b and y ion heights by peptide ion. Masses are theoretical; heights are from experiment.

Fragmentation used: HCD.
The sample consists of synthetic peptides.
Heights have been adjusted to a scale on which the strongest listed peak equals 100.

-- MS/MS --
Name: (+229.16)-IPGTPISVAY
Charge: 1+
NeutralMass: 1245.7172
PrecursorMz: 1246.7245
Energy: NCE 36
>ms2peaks
182.081 ... 1 "y1"
253.118 ... 5 "y2"
343.254 ... 100 "b1"
440.307 ... 5 "b2"
497.328 ... 18 "b3"
598.376 ... 31 "b4"
649.356 ... 6 "y6"
695.429 ... 1 "b5"
808.513 ... 6 "b6"
895.545 ... 11 "b7"
904.477 ... 4 "y9"
994.613 ... 3 "b8"
1065.651 ... 2 "b9"

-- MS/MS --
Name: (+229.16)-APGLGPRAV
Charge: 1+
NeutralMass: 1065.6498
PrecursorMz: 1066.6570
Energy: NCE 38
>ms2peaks
301.207 ... 100 "b1"
398.260 ... 7 "b2"
442.277 ... 14 "y4"
455.282 ... 32 "b3"
499.299 ... 13 "y5"
568.366 ... 41 "b4"
612.383 ... 3 "y6"
625.387 ... 33 "b5"
766.457 ... 34 "y8"
878.541 ... 12 "b7"
949.578 ... 7 "b8"

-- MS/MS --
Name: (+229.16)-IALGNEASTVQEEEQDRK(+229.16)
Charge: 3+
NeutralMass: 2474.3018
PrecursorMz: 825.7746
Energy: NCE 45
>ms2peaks
266.692 ... 23 "y2 2+"
343.254 ... 100 "b1"
376.276 ... 58 "y1"
388.235 ... 6 "y4 2+"
414.291 ... 100 "b2"
452.756 ... 5 "y5 2+"
517.277 ... 4 "y6 2+"
527.375 ... 49 "b3"
532.377 ... 32 "y2"
584.397 ... 40 "b4"
645.828 ... 2 "y8 2+"
647.404 ... 3 "y3"
695.362 ... 2 "y9 2+"
698.440 ... 55 "b5"
775.462 ... 8 "y4"
789.402 ... 2 "y11 2+"
827.482 ... 32 "b6"
898.520 ... 13 "b7"
904.505 ... 6 "y5"
985.552 ... 8 "b8"
1033.548 ... 7 "y6"
1086.599 ... 3 "b9"
1162.590 ... 5 "y7"
1290.649 ... 5 "y8"
1389.717 ... 3 "y9"
1490.765 ... 2 "y10"
1577.797 ... 3 "y11"

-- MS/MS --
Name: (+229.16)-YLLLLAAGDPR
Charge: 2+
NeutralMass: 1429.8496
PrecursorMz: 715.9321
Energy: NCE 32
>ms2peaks
175.119 ... 3 "y1"
272.172 ... 100 "y2"
393.234 ... 4 "b1"
506.318 ... 5 "b2"
619.402 ... 8 "b3"
732.486 ... 11 "b4"
845.570 ... 10 "b5"
916.607 ... 8 "b6"
925.547 ... 1 "y9"
987.644 ... 4 "b7"
1038.631 ... 1 "y10"
1044.666 ... 1 "b8"
1159.692 ... 38 "b9"

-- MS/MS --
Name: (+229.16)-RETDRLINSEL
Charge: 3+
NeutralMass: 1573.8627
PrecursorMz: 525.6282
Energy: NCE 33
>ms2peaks
132.102 ... 50 "y1"
193.639 ... 4 "b1 2+"
258.161 ... 6 "b2 2+"
308.684 ... 2 "b3 2+"
366.198 ... 34 "b4 2+"
444.248 ... 8 "b5 2+"
500.790 ... 6 "b6 2+"
557.333 ... 14 "b7 2+"
614.354 ... 24 "b8 2+"
657.870 ... 16 "b9 2+"
722.391 ... 100 "b10 2+"
731.389 ... 12 "b4"
844.489 ... 10 "y7"
1060.563 ... 4 "y9"

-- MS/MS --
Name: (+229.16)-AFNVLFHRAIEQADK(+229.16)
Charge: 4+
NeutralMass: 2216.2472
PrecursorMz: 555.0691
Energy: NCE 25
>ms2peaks
376.276 ... 17 "y1"
481.935 ... 8 "y10 3+"
491.303 ... 42 "y2"
509.959 ... 17 "b11 3+"
519.630 ... 8 "y11 3+"
552.653 ... 50 "y12 3+"
562.319 ... 58 "b3"
576.325 ... 25 "b13 3+"
614.667 ... 17 "b14 3+"
648.865 ... 42 "y9 2+"
661.387 ... 58 "b4"
722.399 ... 100 "y10 2+"
764.435 ... 17 "b11 2+"
774.471 ... 17 "b5"
778.941 ... 25 "y11 2+"
828.475 ... 17 "y12 2+"

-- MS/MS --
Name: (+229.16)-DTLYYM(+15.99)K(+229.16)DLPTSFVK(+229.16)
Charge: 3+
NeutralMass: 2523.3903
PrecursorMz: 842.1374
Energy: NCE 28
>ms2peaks
345.197 ... 33 "b1"
376.276 ... 58 "y1"
446.245 ... 25 "b2"
475.344 ... 21 "y2"
559.329 ... 29 "b3"
622.413 ... 17 "y3"
709.445 ... 21 "y4"
722.392 ... 46 "b4"
746.961 ... 8 "y9 2+"
752.892 ... 46 "b8 2+"
809.434 ... 21 "b9 2+"
820.478 ... 8 "y10 2+"
885.456 ... 17 "b5"
907.545 ... 100 "y6"
983.542 ... 4 "y12 2+"
1020.629 ... 50 "y7"
1075.068 ... 4 "b14 2+"
1135.656 ... 8 "y8"